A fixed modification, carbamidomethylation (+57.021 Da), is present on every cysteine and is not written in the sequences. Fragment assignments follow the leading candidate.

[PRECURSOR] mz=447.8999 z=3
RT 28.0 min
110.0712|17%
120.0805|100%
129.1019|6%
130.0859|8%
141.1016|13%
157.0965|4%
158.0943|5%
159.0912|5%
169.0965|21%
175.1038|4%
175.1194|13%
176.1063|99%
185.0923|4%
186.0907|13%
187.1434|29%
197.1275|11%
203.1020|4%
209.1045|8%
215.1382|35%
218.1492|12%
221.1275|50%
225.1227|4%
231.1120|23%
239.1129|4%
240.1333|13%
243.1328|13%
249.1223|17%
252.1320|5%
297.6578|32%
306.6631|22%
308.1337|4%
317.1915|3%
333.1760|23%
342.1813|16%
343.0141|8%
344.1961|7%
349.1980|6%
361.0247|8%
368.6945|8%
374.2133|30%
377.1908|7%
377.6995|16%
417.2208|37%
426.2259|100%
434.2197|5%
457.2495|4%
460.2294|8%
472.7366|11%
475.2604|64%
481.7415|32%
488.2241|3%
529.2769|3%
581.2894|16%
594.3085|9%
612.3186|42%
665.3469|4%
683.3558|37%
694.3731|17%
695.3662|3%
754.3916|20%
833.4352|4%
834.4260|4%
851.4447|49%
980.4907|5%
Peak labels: immonium H 110.07; immonium F 120.08; PA-CO internal 141.10; y1-NH3+ 158.09; PA internal 169.10; y1+ 175.12; TL-CO internal 187.14; TL-H2O internal 197.13; AH internal 209.10; TL internal 215.14; a2+ 221.13; b2-H2O+ 231.11; HT internal 239.11; PAA internal 240.13; LQ[+0.9840] internal 243.13; b2+ 249.12; y6-H2O++ 297.66; y6++ 306.66; y3+ 317.19; y7-H2O++ 333.18; y7++ 342.18; b3-H2O+ 344.20; y8-H2O++ 368.69; y4+ 374.21; PAAH internal 377.19; y8++ 377.70; y9-H2O++ 417.22; y9++ 426.23; b8++ 434.22; y5-H2O+ 457.25; y5+ 475.26; y10-H2O++ 481.74; y6-H2O+ 594.31; y6+ 612.32; y7-H2O+ 665.35; y7+ 683.36; y8+ 754.39; y9-H2O+ 833.44; y9-NH3+ 834.43; y9+ 851.44; y10+ 980.49
Assignment: FTLQ[+0.9840]PAAHTGAAR (almost certain, 99%)
Molecular formula: C59H92N18O18
Theoretical neutral mass: 1340.6837 Da
Precursor error: -4.3 ppm
Backbone bonds with an ion: 10 of 12
Protein match: Interleukin-1 receptor type 2 (IL1R2, P27930)
Location: 14-26
Measured neutral mass: 1340.678 Da

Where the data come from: The analysed material came from Homo sapiens. Which fragmentation method? HCD.